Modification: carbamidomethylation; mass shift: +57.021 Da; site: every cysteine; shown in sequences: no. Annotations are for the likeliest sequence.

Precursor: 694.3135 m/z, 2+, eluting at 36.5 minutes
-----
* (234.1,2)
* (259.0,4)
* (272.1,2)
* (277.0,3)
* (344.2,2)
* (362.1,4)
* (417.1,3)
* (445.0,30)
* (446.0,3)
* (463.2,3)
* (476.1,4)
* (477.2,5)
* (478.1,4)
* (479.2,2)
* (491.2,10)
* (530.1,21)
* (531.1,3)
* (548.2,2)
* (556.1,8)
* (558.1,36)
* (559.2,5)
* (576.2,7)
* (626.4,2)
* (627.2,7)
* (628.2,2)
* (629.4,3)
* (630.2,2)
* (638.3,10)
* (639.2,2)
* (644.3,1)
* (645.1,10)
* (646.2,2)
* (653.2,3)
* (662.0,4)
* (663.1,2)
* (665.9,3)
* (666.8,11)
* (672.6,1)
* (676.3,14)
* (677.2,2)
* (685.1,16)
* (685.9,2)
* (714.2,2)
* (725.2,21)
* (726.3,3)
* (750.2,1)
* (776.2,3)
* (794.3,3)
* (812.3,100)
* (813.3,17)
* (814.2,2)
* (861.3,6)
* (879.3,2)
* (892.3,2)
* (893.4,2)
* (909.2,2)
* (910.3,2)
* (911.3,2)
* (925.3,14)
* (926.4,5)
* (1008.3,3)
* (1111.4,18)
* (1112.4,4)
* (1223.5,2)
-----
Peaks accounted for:
812.3,y7
558.1,b4-18
445.0,b3-18
725.2,y6
1111.4,y9
813.3,y7 isotope
685.1,precursor-18^2
925.3,y8
645.1,b5-18
638.3,y5
491.2,y4
556.1,y9^2
576.2,b4
926.4,y8 isotope
1112.4,y9 isotope
362.1,y3
259.0,b2-18
726.3,y6 isotope
446.0,b3-18 isotope
277.0,b2
794.3,y7-18
1008.3,b8-18
639.2,y5 isotope
879.3,b7-18
234.1,y2
1223.5,b10-18
Peptide matches:
* EM[Oxidation]WISSFEQSK | 0.99
Mods: oxidation on M2; Elemental formula: C61H90N14O21S; Error: -0.1 ppm; Share of listed intensity explained: 71%; Bonds covered: 8 of 10; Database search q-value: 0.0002; Precursor neutral mass: 1386.612 Da; Order not fixed by the main ion series: E1-M2, S10-K11

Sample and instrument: The sample: run type: standard; material: synthetic tryptic peptide pool. MS/MS on Orbitrap Fusion ETD, fragmentation by CID. MS2 resolution: low (0.5 m/z tolerance). These are synthetic peptides, not a digest.